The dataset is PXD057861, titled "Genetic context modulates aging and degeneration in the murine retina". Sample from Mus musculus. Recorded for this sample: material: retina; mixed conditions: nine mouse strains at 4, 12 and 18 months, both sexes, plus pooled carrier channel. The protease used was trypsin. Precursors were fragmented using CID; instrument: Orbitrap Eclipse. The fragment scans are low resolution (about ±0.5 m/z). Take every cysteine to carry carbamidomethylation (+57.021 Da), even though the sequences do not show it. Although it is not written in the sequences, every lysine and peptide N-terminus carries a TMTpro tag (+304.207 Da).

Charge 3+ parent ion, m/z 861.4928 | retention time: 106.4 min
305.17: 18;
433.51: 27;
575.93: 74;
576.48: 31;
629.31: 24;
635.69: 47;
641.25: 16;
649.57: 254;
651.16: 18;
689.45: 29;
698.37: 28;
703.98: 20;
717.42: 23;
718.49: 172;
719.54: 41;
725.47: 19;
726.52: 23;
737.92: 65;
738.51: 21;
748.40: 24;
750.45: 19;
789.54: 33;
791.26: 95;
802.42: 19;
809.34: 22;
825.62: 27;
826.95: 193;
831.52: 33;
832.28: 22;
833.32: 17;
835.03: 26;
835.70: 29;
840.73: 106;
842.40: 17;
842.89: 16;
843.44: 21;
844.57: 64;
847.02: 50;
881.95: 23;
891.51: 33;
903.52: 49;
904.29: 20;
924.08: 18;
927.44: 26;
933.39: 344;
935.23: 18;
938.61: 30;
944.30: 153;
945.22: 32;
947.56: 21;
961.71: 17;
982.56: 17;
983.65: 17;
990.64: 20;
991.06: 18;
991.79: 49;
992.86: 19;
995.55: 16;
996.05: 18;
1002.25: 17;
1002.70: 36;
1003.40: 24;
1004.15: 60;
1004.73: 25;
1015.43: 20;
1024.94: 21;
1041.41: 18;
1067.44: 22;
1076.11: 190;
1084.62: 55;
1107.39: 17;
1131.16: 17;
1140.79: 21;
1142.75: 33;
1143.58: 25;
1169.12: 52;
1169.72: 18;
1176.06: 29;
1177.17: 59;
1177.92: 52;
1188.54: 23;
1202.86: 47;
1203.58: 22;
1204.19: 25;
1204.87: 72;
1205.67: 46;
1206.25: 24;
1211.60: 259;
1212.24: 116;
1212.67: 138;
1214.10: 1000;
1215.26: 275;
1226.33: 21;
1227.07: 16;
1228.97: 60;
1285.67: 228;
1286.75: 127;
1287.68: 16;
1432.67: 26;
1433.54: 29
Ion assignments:
689.45,y6
903.52,y8
1002.70,y9
1188.54,y11
1285.67,y12
1432.67,y13
933.39,y14++
718.49,b4
649.57,b6++
791.26,b9++
840.73,b10++
947.56,b12++
1004.15,b13++
1169.12,b16++
1204.87,b17++
719.54,b4 M+1
1286.75,y12 M+1
Suggested sequence: QGLDKFPGEVTLLCGIAR [0.99]
Modifications: only the fixed ones; Molecular formula: C103[13C]14H194N26[15N]4O32S; Error: +0.7 ppm; Protein match: Tetratricopeptide repeat protein 8 (Ttc8, Q8VD72); Organism: Mus musculus; Residues whose order the peaks leave open: Q1-D4, G8-E9, T11-L12, C14-I16